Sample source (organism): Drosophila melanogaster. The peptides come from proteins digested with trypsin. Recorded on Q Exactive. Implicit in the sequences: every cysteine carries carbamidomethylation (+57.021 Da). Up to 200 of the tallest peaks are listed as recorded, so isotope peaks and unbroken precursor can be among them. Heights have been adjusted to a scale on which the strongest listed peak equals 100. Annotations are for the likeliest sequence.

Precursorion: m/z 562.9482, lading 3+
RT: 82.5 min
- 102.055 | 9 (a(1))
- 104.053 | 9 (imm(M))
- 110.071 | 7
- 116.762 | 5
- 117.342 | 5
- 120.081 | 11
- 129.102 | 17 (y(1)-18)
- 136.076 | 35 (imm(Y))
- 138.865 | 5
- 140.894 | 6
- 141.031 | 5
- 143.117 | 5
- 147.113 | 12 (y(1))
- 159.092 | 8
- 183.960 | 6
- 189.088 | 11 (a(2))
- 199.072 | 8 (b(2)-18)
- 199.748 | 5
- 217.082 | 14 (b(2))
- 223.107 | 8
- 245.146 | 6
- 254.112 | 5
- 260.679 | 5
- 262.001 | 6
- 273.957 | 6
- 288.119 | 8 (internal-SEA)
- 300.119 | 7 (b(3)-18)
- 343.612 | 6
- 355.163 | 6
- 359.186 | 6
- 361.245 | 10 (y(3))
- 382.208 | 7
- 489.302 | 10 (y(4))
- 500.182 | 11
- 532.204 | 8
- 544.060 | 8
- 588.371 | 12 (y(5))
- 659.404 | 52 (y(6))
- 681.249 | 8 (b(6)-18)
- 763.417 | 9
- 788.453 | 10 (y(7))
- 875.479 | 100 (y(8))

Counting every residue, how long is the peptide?
15 residues in total.

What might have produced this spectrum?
{"ESTMSYISEAVQTLK": "99%"}

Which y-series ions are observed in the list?
y1, y3, y4, y5, y6, y7 and y8.

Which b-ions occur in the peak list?
b2.

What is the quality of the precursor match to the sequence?
Calculation gives m/z 562.9467, hence an error of +2.7 ppm.

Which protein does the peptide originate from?
Dynein-1, subspecies f (Dhc98D, Q9VAV5), residues 988 to 1002.